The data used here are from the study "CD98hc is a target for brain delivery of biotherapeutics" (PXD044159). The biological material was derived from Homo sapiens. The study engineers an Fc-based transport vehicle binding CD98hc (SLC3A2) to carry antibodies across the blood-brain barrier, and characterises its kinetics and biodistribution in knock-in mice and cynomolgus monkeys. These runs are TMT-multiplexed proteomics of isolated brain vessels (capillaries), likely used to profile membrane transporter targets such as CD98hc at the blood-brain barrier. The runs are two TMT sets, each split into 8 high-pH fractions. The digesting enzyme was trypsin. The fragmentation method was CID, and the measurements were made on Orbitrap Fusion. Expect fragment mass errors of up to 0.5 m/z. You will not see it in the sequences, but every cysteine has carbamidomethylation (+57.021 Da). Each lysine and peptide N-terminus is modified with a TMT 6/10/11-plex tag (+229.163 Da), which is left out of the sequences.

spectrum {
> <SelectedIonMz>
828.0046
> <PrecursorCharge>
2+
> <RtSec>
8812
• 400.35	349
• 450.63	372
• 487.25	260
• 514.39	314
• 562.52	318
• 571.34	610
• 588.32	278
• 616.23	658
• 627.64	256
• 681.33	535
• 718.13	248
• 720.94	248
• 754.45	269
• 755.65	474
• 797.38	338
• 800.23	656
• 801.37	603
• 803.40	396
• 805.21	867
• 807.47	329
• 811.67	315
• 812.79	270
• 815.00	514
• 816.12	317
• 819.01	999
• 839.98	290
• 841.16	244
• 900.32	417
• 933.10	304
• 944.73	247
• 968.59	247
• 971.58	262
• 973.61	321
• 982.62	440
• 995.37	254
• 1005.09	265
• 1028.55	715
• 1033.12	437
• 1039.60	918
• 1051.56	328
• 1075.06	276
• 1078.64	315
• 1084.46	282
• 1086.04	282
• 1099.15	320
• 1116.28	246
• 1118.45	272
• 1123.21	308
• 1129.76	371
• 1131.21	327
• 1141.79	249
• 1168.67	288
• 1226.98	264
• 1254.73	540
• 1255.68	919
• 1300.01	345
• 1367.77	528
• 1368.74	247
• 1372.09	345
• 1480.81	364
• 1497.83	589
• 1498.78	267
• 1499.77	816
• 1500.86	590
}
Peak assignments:
514.39: y4
755.65: y6 +QL
982.62: y8 +QV
1039.60: y9 +G
1168.67: y10 +E
1255.68: y11 +S
1368.74: y12 +L
400.35: b2 +GL
487.25: b3 +S
616.23: b4 +E
900.32: b7 +GQV
1028.55: b8 +Q
1254.73: b10 +LL
1367.77: b11 +L
1480.81: b12 +L
588.32: a4
819.01: prec-H2O^2
Leading candidate: GLSEGQVQLLLLR
Conf.: secure, 99%
Chemical formula: C71[13C]4H132N19[15N]O21
Matched intensity: 34%
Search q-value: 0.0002
Protein: Brefeldin A-inhibited guanine nucleotide-exchange protein 3 (ARFGEF3, Q5TH69)
Position in protein: 445-457
Protein's organism: Homo sapiens
Observed mass: 1653.995 Da